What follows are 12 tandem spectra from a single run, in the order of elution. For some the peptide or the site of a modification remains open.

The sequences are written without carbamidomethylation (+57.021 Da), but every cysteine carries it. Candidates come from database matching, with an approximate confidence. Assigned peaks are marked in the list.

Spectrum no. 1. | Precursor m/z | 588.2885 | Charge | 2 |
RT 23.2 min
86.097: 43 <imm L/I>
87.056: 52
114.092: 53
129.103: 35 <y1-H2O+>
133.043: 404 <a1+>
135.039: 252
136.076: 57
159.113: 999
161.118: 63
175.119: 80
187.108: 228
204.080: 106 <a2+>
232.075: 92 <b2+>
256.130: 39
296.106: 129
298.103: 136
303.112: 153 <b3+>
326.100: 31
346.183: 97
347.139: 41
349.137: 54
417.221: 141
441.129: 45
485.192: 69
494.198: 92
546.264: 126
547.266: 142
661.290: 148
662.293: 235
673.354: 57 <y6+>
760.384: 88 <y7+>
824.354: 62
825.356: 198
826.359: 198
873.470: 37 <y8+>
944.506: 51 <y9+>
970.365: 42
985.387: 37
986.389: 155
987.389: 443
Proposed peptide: CAALSPEQTAK, likely, 70%

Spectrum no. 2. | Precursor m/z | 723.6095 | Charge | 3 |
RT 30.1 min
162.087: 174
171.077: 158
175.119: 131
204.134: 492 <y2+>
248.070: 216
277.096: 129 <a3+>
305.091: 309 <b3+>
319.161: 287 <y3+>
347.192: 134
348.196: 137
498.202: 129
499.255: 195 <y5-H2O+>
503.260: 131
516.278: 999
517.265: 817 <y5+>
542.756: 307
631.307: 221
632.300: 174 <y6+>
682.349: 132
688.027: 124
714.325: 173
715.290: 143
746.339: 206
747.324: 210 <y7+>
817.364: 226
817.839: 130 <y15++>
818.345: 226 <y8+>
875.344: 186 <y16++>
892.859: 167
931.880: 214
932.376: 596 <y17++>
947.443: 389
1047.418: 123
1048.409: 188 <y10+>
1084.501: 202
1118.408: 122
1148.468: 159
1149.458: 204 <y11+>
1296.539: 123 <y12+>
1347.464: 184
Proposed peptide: SGCNDNSHFTDDADDPTN(deam)GK selected as M+1, very likely, 90%
Mods: deamidation on N18
Theoretical neutral mass: 2166.8032 Da
Explained intensity: 45%
Cleavages seen: 12 of 19

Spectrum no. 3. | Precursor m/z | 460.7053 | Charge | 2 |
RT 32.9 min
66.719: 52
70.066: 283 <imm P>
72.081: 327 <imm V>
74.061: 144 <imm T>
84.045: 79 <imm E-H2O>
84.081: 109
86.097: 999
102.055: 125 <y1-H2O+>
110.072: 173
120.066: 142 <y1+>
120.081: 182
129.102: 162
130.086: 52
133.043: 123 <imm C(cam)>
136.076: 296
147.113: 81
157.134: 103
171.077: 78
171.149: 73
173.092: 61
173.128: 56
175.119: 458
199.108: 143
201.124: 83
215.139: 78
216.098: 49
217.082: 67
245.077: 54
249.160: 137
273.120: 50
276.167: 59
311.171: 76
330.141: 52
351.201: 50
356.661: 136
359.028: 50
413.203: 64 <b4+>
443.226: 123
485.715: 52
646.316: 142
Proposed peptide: VPTDVECT, toss-up, 45%

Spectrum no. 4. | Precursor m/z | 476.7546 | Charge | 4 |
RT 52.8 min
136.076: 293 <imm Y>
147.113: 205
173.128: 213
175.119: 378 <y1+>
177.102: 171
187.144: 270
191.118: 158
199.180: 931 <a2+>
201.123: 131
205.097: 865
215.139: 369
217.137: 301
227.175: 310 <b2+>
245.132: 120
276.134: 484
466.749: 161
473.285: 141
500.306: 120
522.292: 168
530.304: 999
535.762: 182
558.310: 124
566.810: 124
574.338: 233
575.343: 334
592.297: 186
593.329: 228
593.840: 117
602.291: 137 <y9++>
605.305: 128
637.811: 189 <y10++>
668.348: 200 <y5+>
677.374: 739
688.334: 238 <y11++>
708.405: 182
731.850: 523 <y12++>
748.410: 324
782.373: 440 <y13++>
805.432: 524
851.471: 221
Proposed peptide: LIITSTADEYKEINHR selected as M+1, likely, 80% / LLITSTADEYKEINHR selected as M+1, long shot, 15%

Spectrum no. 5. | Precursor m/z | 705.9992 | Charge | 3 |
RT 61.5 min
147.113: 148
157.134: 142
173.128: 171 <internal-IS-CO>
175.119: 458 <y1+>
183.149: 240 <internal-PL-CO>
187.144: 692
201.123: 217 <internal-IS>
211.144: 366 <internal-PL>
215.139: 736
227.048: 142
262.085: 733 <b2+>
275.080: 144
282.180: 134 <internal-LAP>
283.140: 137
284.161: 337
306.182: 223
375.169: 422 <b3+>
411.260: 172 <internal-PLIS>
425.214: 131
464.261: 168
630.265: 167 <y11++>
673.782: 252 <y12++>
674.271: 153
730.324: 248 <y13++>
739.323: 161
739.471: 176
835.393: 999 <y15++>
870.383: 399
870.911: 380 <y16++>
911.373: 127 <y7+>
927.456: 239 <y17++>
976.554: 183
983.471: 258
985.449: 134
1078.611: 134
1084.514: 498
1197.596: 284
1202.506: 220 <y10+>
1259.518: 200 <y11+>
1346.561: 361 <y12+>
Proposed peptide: TCLAPLISGPGHCTSCLDR selected as M+1, near certain, 99%
Mods: only the fixed ones
Theoretical neutral mass: 2113.9707 Da
Explained intensity: 53%
Cleavages seen: 9 of 18
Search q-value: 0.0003

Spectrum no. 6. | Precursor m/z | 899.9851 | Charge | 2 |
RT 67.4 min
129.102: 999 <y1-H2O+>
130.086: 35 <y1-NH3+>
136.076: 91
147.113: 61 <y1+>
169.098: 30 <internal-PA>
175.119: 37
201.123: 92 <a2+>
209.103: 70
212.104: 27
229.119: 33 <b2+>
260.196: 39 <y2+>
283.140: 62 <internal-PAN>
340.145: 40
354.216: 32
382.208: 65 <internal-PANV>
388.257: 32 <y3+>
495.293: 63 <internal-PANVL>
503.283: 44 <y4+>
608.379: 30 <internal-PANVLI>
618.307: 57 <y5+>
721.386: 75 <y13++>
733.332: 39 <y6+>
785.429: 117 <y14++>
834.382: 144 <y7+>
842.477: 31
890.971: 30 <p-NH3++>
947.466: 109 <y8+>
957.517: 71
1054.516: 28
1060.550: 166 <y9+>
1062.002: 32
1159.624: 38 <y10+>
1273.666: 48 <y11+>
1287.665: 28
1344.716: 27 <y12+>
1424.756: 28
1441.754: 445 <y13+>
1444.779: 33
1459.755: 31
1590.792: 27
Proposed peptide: DIKPANVLITDDDQLK selected as M+1, near certain, 99%
Mods: none
Theoretical neutral mass: 1796.9520 Da
Explained intensity: 83%
Cleavages seen: 14 of 15
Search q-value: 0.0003

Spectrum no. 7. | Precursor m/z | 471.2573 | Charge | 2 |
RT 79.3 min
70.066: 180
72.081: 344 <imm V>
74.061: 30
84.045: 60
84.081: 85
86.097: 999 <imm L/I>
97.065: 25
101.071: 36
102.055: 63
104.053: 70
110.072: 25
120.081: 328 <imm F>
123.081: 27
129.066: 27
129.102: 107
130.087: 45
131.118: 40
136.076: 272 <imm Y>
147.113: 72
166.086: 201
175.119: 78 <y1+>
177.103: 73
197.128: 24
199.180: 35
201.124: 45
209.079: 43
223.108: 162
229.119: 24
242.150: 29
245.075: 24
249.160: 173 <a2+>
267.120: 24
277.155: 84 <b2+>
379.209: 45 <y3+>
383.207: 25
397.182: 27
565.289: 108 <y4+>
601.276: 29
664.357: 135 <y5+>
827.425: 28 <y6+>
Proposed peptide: LYVWGFR selected as M+1, likely, 80%

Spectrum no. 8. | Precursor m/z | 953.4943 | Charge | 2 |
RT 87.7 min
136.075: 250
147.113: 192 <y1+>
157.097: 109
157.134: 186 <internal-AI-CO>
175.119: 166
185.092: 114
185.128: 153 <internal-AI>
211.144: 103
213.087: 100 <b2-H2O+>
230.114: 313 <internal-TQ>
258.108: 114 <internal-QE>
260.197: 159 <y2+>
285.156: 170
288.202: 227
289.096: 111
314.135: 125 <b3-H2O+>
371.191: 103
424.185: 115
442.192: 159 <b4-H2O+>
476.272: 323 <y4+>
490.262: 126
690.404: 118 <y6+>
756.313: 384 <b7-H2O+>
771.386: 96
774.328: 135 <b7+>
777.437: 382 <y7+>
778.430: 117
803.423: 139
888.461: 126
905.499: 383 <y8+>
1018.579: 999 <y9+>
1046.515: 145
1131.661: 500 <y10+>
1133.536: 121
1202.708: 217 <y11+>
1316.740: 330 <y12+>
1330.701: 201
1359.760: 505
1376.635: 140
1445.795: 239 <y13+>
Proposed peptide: ETTQENAILQSTISELK selected as M+1, near certain, 99%
Mods: none
Theoretical neutral mass: 1903.9739 Da
Explained intensity: 63%
Cleavages seen: 11 of 16
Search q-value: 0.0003

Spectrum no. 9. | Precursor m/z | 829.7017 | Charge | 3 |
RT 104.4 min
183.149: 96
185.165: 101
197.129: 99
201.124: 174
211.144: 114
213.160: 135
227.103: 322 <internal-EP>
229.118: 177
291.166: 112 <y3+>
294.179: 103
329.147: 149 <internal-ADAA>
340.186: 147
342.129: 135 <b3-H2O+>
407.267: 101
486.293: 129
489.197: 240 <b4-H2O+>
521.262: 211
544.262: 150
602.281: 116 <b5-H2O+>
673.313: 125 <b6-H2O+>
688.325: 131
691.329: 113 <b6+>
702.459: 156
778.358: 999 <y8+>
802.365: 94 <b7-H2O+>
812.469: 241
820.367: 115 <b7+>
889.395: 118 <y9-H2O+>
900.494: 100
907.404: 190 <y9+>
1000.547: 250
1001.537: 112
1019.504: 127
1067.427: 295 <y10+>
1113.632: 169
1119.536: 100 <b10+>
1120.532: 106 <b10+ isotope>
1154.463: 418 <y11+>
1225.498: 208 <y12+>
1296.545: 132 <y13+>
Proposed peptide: EETFLAELADAAASCEPSSSESGK selected as M+1, very likely, 90%
Mods: only the fixed ones
Theoretical neutral mass: 2485.0802 Da
Explained intensity: 57%
Cleavages seen: 10 of 23
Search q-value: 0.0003

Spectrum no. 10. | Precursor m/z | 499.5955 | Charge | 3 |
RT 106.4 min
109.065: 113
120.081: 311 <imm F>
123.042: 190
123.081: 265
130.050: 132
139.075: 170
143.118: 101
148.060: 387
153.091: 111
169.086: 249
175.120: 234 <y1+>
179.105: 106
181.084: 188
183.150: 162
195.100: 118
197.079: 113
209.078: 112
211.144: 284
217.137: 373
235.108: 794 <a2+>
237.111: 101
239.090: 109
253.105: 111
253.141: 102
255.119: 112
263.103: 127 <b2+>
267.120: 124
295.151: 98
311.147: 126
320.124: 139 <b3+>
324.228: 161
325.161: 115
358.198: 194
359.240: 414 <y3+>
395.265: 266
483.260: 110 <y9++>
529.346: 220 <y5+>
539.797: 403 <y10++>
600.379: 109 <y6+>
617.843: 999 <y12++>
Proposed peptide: DFGVLVEDAGIALR and a sodium ion in place of a proton (+21.982 Da), position not fixed by the fragments, very likely, 90%

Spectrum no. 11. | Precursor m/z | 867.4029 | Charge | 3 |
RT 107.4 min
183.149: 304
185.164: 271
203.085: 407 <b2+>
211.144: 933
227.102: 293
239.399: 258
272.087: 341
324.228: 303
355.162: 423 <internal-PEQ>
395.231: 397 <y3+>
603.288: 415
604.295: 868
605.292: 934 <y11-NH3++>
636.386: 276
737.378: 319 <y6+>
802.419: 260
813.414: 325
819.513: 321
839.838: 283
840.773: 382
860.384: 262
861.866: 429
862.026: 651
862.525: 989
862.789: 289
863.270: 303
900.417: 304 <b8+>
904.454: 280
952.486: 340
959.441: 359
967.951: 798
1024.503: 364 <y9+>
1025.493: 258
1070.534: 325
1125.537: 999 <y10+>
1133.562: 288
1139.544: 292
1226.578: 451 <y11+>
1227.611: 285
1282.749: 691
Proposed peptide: AMETPEQLEACLTTDTADNIFTK selected as M+1, very likely, 90%
Mods: only the fixed ones
Theoretical neutral mass: 2598.1829 Da
Explained intensity: 27%
Cleavages seen: 7 of 22
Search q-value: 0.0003

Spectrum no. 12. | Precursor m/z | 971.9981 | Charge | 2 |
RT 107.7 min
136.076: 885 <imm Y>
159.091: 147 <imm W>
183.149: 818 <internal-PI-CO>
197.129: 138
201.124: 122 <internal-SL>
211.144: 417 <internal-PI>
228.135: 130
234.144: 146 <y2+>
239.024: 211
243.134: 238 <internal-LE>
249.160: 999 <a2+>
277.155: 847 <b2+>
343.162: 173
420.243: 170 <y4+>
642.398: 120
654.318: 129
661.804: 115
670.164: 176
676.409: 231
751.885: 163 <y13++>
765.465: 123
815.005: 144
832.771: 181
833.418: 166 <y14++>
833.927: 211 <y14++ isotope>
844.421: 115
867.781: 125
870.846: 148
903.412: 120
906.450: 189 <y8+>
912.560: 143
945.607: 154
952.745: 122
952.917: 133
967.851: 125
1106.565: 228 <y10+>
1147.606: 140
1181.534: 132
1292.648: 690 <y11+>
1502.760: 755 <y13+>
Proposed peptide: YLYPIWSLEEVESVSK selected as M+1, very likely, 90%
Mods: none
Theoretical neutral mass: 1940.9771 Da
Explained intensity: 68%
Cleavages seen: 7 of 15
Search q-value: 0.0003

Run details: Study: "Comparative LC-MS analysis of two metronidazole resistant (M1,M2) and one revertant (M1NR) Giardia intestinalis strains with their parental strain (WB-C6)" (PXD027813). The sample material stems from Giardia lamblia ATCC 50803. Trophozoites grown to 80% confluence in TYI-S-33, PBS-washed pellets lysed in octyl glucopyranoside/6 M urea, reduced, alkylated, on-filter trypsin digest; label-free 150 min C18 reversed-phase gradient on Q Exactive Plus Orbitrap. Sample details: material: trophozoite cells; medium: TYI-S-33; strain: WB-C6; genotype: parental, metronidazole sensitive. Protease: trypsin. These are HCD spectra acquired on Q Exactive Plus.